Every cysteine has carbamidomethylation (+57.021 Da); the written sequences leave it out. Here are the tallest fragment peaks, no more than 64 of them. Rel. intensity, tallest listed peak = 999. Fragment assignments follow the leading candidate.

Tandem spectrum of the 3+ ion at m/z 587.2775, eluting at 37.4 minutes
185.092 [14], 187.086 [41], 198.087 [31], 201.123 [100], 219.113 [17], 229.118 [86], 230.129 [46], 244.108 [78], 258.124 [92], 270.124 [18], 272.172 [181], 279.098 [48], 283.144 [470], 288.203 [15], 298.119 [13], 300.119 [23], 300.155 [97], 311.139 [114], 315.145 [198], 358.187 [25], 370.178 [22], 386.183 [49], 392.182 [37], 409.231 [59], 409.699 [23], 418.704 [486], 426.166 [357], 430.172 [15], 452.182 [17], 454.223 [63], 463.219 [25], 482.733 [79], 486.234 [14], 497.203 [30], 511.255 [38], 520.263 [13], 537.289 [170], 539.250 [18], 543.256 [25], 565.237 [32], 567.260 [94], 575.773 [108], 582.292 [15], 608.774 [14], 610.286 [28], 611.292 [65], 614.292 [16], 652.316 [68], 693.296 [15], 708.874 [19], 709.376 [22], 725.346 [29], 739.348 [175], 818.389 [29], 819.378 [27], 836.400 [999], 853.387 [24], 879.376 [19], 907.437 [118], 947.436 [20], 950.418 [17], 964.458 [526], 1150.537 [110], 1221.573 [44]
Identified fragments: 836.400 y7+, 964.458 y9+, 418.704 y7++, 283.144 a2+, 426.166 b3+, 315.145 internal AWG, 272.172 y2+, 739.348 y6+, 537.289 y4+, 907.437 y8+, 311.139 b2+, 1150.537 y10+, 575.773 y10++, 201.123 internal DI-CO, 300.155 internal DIA, 567.260 y10-NH3++, 258.124 internal AW, 229.118 internal DI, 482.733 y9++, 244.108 internal WG, 652.316 y5+, 611.292 y11++, 454.223 y8++, 409.231 y3+, 386.183 internal AWGA, 279.098 internal YD, 230.129 internal AW-CO, 1221.573 y11+, 511.255 a4+, 392.182 internal YDI, 565.237 internal PSDQH, 725.346 y13++, 818.389 y7-H2O+, 610.286 b5+, 819.378 y7-NH3+, 463.219 internal YDIA, 853.387 b7+, 300.119 internal PSD, 409.699 y7-H2O++, 370.178 y6++, 947.436 y9-NH3+, 539.250 b4+, 582.292 a5+, 486.234 internal DIAW, 185.092 internal PS, 520.263 y4-NH3+
Ranked matches:
* FYDIAWGAPSDQHPR	high, 99%
Modifications: none
Formula: C81H110N22O23
Calculated monoisotopic mass: 1758.8114 Da
Precursor error: -0.4 ppm
Intensity explained: 94%
Cleavages seen: 12 of 14
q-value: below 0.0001
Species: Chaetomium thermophilum
Precursor neutral mass: 1758.811 Da
Residues whose order the peaks leave open: F1-Y2, P14-R15

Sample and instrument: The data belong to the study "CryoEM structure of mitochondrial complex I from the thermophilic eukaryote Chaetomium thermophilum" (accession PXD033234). Species sampled: Thermochaetoides thermophila. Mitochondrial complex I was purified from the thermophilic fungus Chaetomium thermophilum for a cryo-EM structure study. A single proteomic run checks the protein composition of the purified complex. Conditions of this sample: material: purified mitochondrial complex I. Protease used: trypsin. Run on Orbitrap Fusion Lumos, fragmented with HCD.